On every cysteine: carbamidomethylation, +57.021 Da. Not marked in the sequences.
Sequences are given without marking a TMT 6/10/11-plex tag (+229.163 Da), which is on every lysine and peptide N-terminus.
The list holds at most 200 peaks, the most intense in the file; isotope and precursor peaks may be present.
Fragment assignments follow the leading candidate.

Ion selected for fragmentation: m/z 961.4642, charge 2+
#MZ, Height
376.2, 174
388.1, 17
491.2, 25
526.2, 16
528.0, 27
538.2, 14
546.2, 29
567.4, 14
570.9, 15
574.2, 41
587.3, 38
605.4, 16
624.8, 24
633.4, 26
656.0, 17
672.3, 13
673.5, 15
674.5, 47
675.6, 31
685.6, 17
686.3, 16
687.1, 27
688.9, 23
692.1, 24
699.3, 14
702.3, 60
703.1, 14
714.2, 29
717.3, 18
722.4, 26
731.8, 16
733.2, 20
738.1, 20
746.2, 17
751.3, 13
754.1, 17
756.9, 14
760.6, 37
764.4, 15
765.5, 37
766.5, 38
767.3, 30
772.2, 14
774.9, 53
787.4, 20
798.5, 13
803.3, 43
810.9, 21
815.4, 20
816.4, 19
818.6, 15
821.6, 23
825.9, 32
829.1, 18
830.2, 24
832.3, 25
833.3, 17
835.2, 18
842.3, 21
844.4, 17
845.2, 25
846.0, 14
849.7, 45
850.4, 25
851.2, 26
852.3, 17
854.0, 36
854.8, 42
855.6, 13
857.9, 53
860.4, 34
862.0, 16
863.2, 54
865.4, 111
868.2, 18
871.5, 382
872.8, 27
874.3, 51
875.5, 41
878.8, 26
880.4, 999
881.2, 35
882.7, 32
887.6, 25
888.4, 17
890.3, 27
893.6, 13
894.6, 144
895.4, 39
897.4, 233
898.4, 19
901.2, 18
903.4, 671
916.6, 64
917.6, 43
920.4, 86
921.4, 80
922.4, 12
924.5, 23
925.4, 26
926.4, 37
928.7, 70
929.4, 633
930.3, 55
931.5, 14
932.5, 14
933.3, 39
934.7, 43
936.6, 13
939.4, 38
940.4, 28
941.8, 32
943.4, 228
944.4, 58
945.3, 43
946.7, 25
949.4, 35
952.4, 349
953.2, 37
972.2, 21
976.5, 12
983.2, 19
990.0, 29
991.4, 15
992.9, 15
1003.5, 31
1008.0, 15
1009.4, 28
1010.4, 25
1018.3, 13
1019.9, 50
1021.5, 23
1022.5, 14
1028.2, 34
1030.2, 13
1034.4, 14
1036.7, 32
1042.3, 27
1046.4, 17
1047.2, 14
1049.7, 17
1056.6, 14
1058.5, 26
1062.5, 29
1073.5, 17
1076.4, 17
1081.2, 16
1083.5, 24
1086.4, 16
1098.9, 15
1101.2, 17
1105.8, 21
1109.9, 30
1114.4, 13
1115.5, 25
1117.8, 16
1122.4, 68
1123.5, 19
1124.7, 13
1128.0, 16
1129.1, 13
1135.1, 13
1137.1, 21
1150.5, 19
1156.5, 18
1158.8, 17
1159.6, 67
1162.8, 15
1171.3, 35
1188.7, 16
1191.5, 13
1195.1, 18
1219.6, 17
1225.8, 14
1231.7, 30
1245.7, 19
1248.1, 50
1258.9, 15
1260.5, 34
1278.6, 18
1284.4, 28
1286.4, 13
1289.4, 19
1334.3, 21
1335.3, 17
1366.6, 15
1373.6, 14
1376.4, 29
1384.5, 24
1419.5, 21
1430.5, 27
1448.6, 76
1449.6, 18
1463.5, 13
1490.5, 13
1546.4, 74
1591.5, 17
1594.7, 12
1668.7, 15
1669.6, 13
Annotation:
* 376.2 = y1
* 491.2 = y2
* 880.4 = y5
* 1009.4 = y6
* 1122.4 = y7
* 546.2 = b3
* 1042.3 = b7
* 1171.3 = b8
* 1284.4 = b9
* 1546.4 = b11
* 702.3 = b5-H3PO4
* 1448.6 = b11-H3PO4
* 952.4 = precursor-H2O++
* 1123.5 = y7 isotope
* 1449.6 = b11-H3PO4 isotope
First choice: TTNSS[Phospho]LEEIM[Oxidation]DK (high); or TTNS[Phospho]SLEEIM[Oxidation]DK (very low)
The fragments leave the site open.
Theoretical neutral mass: 1920.9157 Da | Share of listed intensity explained: 23% | Protein match: Intermembrane lipid transfer protein VPS13C (VPS13C, Q709C8) | Residues: 733-744 | Precursor neutral mass: 1920.914 Da | Order taken from the database: T1-N3, S4-S5

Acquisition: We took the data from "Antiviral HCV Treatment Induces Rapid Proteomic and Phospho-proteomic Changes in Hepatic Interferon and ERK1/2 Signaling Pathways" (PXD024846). Species of origin: Homo sapiens. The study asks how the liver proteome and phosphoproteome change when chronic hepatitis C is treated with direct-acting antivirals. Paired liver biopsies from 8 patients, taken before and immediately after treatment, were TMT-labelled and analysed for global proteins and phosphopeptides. Sample details: material: liver biopsy; clinical group: chronic hepatitis C virus infection; treatment: before and after direct-acting antiviral therapy mixed in TMT plex. Acquisition instrument: Orbitrap Fusion. Low-resolution MS/MS; allow 0.5 m/z on fragment masses.